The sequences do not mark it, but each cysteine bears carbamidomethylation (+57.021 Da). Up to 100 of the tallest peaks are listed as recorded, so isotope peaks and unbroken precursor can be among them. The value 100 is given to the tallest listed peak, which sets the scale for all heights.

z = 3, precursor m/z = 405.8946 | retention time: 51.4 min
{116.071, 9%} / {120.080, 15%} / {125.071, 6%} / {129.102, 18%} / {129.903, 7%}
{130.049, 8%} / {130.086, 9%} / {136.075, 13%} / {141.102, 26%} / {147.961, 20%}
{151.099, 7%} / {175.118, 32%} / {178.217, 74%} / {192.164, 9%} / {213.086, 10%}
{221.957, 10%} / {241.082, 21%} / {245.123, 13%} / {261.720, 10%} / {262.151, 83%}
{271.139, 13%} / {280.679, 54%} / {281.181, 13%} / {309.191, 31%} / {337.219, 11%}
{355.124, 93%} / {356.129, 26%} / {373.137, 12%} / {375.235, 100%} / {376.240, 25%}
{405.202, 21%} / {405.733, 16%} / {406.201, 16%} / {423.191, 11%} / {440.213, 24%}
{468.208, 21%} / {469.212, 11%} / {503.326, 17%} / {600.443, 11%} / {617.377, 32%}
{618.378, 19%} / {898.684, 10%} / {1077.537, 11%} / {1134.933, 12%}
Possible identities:
1. EENLLK(gg)ISR 99%
Modifications: a diglycine remnant of ubiquitin on K6; Explained intensity: 51%; Bonds covered: 5 of 8; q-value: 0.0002; Protein match: Ubiquitin-like domain-containing CTD phosphatase 1 (UBLCP1, Q8WVY7); Location: 112-120; Measured neutral mass: 1214.662 Da; Stretches of unproven order: E1-N3
Peak annotations:
175.118  y1
241.082  b2-H2O
245.123  y2-NH3
262.151  y2
309.191  y4(2+)
355.124  b3-H2O
356.129  b3-H2O+i
373.137  b3
375.235  y3
376.240  y3+i
468.208  b4-H2O
469.212  b4-H2O+i
617.377  y4
618.378  y4+i

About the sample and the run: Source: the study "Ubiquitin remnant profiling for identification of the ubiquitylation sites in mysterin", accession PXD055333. The sample material stems from Homo sapiens. Conditions of this sample: strain: HEK293T; material: cells; extract: K-ε-GG ubiquitin remnant peptide enrichment. The protease here was trypsin. Instrument: Orbitrap Fusion Lumos; fragmentation: HCD.